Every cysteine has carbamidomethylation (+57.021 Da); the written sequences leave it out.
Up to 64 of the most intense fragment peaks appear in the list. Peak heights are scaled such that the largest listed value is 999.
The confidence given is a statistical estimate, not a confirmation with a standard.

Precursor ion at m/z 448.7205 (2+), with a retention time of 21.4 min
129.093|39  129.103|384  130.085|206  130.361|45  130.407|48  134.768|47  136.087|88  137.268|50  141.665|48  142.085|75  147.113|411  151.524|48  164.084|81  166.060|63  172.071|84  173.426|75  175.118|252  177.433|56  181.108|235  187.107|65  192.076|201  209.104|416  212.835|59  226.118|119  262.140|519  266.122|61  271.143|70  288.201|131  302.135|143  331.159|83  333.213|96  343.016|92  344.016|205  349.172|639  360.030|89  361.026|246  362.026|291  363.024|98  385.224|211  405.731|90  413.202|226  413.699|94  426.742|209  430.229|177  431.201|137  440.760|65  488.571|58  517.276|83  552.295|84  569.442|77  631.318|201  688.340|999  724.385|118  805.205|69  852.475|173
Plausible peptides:
1. AHGNVQDR, probability 0.99
Mods: none; Calculated monoisotopic mass: 895.4260 Da; Error: +0.5 ppm; Source protein: DNA damage-binding protein 1 (DDB1, Q16531); Protein's organism: Homo sapiens; Stretches of unproven order: V5-D7
Fragment assignments: 175.118 [y1] | 181.108 [a2] | 209.104 [b2] | 266.122 [b3] | 271.143 [int GNV] | 413.202 [y7++] | 517.276 [y4] | 631.318 [y5] | 688.340 [y6]

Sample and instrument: Sample: Homo sapiens. Conditions of this sample: strain: HEK293T; material: cells; genotype: 3x-FLAG-viperin overexpression; treatment: anti-FLAG pull-down; extract: anti-FLAG immunoprecipitation. The digestion used trypsin. How were the spectra acquired? On Orbitrap Fusion, using HCD.